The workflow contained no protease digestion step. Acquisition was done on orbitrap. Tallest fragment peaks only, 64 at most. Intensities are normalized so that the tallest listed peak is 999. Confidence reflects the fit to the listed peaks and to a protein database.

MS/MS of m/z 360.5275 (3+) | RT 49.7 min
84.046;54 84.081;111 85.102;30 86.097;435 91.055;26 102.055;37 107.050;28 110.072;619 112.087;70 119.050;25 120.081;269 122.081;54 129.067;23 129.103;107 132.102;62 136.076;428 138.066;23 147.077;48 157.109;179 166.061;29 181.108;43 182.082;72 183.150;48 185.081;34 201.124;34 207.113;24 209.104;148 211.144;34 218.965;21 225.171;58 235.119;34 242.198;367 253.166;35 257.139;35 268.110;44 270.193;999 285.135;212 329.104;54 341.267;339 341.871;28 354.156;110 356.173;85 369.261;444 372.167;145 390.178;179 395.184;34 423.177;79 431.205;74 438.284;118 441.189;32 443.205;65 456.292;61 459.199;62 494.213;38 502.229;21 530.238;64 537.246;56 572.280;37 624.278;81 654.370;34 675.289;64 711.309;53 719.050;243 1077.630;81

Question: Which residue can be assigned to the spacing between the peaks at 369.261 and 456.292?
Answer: The spacing of 87.031 matches serine (S), whose residue mass is 87.032.

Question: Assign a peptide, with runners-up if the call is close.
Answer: RLVSSFHAY
Confidence: 99%

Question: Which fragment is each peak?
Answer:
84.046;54[?] 84.081;111[?] 85.102;30[?] 86.097;435[imm(L/I)] 91.055;26[?] 102.055;37[?] 107.050;28[?] 110.072;619[imm(H)] 112.087;70[imm(R-NH3)] 119.050;25[?] 120.081;269[imm(F)] 122.081;54[?] 129.067;23[?] 129.103;107[?] 132.102;62[?] 136.076;428[imm(Y)] 138.066;23[?] 147.077;48[?] 157.109;179[?] 166.061;29[?] 181.108;43[HA-CO internal] 182.082;72[y1] 183.150;48[?] 185.081;34[?] 201.124;34[?] 207.113;24[?] 209.104;148[HA internal] 211.144;34[?] 218.965;21[?] 225.171;58[?] 235.119;34[?] 242.198;367[a2] 253.166;35[b2-NH3] 257.139;35[FH-CO internal] 268.110;44[?] 270.193;999[b2] 285.135;212[FH internal] 329.104;54[?] 341.267;339[a3] 341.871;28[?] 354.156;110[?] 356.173;85[FHA internal] 369.261;444[b3] 372.167;145[y3-H2O] 390.178;179[y3] 395.184;34[?] 423.177;79[?] 431.205;74[?] 438.284;118[b4-H2O] 441.189;32[?] 443.205;65[SFHA internal] 456.292;61[b4] 459.199;62[SSFH internal] 494.213;38[?] 502.229;21[?] 530.238;64[?] 537.246;56[y4] 572.280;37[?] 624.278;81[y5] 654.370;34[?] 675.289;64[?] 711.309;53[y6] 719.050;243[?] 1077.630;81[?]

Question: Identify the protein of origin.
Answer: Rho GTPase-activating protein SYDE1 (SYDE1, Q6ZW31), residues 537 to 545.